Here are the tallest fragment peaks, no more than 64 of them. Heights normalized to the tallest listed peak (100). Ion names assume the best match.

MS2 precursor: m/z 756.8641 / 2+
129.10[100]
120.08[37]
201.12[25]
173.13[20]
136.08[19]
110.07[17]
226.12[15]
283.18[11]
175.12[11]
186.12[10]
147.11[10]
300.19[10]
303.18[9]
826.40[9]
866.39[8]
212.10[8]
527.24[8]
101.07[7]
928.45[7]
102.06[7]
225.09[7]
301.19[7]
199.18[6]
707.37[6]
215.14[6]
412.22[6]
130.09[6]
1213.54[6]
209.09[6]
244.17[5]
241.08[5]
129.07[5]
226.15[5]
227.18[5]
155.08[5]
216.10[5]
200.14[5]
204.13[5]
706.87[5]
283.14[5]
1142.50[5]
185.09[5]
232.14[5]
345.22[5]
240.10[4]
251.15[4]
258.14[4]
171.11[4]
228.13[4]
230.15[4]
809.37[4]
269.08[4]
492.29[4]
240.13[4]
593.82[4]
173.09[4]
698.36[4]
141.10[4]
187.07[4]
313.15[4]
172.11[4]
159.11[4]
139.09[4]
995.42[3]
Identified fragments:
mz,ion
147.11,y1 +K
866.39,y7
995.42,y8 +E
1142.50,y9 +F
1213.54,y10 +A
201.12,b2 +SL
300.19,b3 +V
129.10,y1-H2O
130.09,y1-NH3
258.14,y2-H2O
173.13,a2
101.07,immonium Q
102.06,immonium E
120.08,immonium F
Peptide: SLVAFEGEEQFEK, 99%
Chemical formula: C68H101N15O24
Theoretical neutral mass: 1511.7144 Da
Explained intensity: 45%
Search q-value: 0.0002
Source protein: Histone-lysine N-methyltransferase NSD2 (Nsd2, Q8BVE8)
Location: 280-292
Species: Mus musculus
Neutral mass: 1511.714 Da

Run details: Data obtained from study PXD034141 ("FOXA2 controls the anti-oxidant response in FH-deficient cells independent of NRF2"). The sample under study is from Mus musculus. Recorded for this sample: strain: Fh1-/- clone 1 cell line; material: cells; genotype: Fh1 knockout; time: 48 hours culture; extract: RIME immunoprecipitation, on-bead tryptic digest. Proteins were subjected to digestion with trypsin. Measured on Q Exactive HF (HCD).